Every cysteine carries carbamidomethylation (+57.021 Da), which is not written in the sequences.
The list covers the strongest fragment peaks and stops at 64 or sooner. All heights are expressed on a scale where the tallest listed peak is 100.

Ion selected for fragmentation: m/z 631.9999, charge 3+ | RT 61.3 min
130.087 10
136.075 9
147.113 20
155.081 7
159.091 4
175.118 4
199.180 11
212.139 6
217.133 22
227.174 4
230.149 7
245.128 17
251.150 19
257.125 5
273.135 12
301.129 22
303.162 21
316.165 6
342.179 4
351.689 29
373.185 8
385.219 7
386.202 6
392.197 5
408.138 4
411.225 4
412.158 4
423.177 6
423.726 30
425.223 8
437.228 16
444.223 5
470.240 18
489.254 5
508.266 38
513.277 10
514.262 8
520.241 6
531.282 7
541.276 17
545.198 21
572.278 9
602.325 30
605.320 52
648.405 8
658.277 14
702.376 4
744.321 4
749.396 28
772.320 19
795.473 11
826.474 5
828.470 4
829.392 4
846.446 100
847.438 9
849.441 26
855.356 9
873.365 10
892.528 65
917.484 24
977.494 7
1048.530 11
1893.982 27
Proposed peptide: IHWAPPFQAPFAQQQK (prob. 99%)
Modified residues: none
Theoretical neutral mass: 1892.9686 Da
Precursor error: +4.9 ppm
Bond coverage: 12 of 15
From protein: TauD/TfdA-like domain-containing protein (SMACR_05898, A0A8S9A128)
Residues: 951-966
Fragment ions: 130.09 y1-NH3 | 147.11 y1 | 159.09 immonium W | 217.13 PF-CO internal | 245.13 PF internal | 251.15 b2 | 257.13 QQ internal | 303.16 b5^2 | 316.17 APF internal | 342.18 PPF internal | 351.69 b6^2 | 373.19 PFQ internal | 385.22 y3-H2O | 386.20 y3-NH3 | 423.73 y7^2 | 425.22 b7^2 | 437.23 b3 | 444.22 PFQA internal | 470.24 PPFQ internal | 489.25 b8^2 | 508.27 b4 | 513.28 y4-H2O | 514.26 y4-NH3 | 531.28 y4 | 541.28 PPFQA internal | 572.28 PFAQQ internal | 602.33 y5 | 605.32 b5 | 702.38 b6 | 749.40 y6 | 846.45 y7 | 849.44 b7 | 917.48 y8 | 977.49 b8 | 1048.53 b9 | 1893.98 precursor
Probably co-isolated: HYEDLNTKPFFAGLIK [z=3] - 301.13 b2 | 545.20 b4 | 648.41 y6 | 772.32 b6 | 795.47 y7 | 892.53 y8

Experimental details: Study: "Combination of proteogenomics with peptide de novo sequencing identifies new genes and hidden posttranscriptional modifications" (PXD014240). Sample from Sordaria macrospora. Sample details: strain: R19027 (wild type); genotype: wild type; genome: PRJNA391581; material: mycelium; time: 7 days; medium: BMM liquid medium; method: trypsin digestion, pH 8. The protein sample was treated with trypsin for digestion.